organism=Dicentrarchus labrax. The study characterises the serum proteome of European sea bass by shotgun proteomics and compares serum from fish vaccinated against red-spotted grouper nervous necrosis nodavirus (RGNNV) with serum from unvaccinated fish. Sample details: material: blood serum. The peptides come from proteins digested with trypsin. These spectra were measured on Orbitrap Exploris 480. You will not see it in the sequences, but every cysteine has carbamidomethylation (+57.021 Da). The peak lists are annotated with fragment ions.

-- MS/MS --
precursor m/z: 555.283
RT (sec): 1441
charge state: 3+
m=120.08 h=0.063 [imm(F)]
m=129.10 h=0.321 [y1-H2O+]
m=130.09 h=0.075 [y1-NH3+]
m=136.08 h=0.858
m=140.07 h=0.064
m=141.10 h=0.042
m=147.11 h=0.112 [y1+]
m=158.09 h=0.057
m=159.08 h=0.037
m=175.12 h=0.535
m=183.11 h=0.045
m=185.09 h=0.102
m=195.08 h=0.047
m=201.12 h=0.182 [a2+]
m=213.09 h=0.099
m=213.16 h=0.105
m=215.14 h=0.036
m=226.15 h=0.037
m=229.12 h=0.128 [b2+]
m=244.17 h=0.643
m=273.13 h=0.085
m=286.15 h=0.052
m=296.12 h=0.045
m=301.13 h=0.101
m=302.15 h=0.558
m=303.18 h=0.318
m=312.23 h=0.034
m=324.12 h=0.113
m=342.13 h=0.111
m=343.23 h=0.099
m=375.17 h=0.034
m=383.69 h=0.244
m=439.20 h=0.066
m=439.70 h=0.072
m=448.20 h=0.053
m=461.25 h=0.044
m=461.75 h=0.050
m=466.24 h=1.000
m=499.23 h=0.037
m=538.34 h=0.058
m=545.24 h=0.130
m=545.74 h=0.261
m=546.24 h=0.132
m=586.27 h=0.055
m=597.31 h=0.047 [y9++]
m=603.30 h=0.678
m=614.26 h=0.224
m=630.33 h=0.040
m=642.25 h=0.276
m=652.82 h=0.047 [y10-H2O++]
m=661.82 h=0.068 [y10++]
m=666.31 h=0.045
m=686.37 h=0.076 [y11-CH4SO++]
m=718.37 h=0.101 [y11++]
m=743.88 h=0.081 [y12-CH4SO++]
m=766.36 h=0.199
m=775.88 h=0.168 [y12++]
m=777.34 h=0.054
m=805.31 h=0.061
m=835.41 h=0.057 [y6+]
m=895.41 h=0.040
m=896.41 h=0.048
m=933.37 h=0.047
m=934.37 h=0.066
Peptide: IDIETEKHM(+15.99)FKEK - highly likely, 90%
Modified residues: oxidation on M9 | Molecular formula: C73H118N18O24S | Intensity explained: 16% | Bonds covered: 6 of 12 | Protein match: Complement component C7 (c7a, A0A8C4FDD5) | Location: 366-378 | Protein's organism: Dicentrarchus labrax | Measured neutral mass: 1662.827 Da | Residues whose order the peaks leave open: T5-K7, H8-E12